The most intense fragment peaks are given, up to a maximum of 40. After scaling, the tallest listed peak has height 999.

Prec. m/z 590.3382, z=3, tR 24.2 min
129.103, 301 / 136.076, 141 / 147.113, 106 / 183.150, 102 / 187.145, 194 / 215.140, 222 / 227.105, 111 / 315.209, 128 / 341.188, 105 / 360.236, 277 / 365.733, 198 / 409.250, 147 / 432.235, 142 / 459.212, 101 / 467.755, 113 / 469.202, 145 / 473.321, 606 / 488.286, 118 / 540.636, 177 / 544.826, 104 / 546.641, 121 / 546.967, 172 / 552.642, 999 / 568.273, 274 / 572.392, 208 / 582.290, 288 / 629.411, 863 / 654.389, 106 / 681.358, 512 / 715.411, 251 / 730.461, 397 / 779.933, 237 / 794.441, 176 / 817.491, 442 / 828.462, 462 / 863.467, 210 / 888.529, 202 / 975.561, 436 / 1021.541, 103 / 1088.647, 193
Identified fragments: 552.642 -> y16^3+, 629.411 -> y6, 473.321 -> y4, 681.358 -> b6, 828.462 -> y16^2+, 817.491 -> y8, 975.561 -> y10, 730.461 -> y7, 129.103 -> y1-H2O, 582.290 -> b5, 360.236 -> y3, 568.273 -> internal PENQV, 715.411 -> y14^2+, 779.933 -> y15^2+, 863.467 -> b8-H2O, 572.392 -> y5, 888.529 -> y9, 365.733 -> y7^2+, 1088.647 -> y11, 794.441 -> b7, 409.250 -> y8^2+, 469.202 -> internal PENQ, 315.209 -> y6^2+, 488.286 -> y10^2+, 227.105 -> internal PE, 147.113 -> y1, 544.826 -> y11^2+, 1021.541 -> b10-H2O, 183.150 -> a2
Top candidate: IPENQVLSASTGVIGRK
Confidence: confident, 99%
Alternatives: n/a
Chemical formula: C76H133N23O25 | Theoretical neutral mass: 1767.9843 Da | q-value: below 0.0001 | Source protein: Glutamate N-acetyltransferase (argJ, P62065) | Order not shown by the fragments: N4-Q5, G15-R16

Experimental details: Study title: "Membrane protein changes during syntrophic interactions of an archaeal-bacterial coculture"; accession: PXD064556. The study's record names Nitratidesulfovibrio vulgaris str. Hildenborough and Methanococcus maripaludis S2. Sample details: treatment: monoculture; material: whole cells; medium: CCMA medium, anaerobic, 37 °C; time: stationary phase. Digested with trypsin. The measurements used Orbitrap Exploris 480 as the mass spectrometer and HCD for fragmentation.